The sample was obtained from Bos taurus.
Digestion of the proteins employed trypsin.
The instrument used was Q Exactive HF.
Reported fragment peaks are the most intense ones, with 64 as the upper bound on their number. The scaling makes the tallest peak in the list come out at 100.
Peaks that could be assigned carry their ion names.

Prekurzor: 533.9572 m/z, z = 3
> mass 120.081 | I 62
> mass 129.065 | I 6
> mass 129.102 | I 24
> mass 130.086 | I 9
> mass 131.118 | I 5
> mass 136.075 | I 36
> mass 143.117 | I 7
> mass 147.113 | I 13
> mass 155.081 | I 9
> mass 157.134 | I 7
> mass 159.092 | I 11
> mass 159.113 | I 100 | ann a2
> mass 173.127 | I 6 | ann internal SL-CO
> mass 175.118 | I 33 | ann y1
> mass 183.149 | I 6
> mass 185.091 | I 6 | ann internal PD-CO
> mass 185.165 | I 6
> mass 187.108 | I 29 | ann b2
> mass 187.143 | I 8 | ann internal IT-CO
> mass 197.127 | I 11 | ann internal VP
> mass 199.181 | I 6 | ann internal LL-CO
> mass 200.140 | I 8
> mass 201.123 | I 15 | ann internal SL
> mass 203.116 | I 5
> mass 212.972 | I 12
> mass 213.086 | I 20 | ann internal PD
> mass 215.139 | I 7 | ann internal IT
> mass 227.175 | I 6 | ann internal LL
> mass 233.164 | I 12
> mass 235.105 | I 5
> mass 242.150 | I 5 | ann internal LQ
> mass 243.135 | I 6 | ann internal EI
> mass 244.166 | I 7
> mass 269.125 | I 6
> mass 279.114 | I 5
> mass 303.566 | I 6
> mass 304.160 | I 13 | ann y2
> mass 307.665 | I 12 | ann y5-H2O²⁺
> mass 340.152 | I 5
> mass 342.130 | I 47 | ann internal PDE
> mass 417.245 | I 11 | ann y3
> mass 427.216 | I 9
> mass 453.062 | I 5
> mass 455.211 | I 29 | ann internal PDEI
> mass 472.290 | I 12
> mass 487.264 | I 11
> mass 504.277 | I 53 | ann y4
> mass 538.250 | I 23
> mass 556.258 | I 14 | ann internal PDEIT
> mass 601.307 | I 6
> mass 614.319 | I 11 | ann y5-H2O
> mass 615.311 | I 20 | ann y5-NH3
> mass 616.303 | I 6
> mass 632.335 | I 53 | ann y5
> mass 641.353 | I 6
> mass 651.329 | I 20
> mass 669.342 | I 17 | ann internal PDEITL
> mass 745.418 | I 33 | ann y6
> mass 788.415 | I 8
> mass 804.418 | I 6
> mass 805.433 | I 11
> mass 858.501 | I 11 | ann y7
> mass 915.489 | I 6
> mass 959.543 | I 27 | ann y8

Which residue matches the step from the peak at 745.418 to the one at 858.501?
Measured gap 113.083 versus residue mass 113.084: a match to leucine or isoleucine (L/I).

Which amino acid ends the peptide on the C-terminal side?
R = arginine.

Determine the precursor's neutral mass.
It is 1598.850 Da, since (m/z − 1.00728) × 3 gives that value.

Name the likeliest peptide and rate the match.
SVPDEITLLQSLER
Posterior probability: 99%
Could also be: none

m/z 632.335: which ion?
At m/z 632.335 the ion is y5, which denotes the last 5 residues (QSLER), charge 1+.

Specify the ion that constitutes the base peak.
The identity of the m/z 159.113 peak is a2: the first 2 residues (SV), charge 1+, minus CO.

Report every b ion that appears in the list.
b2.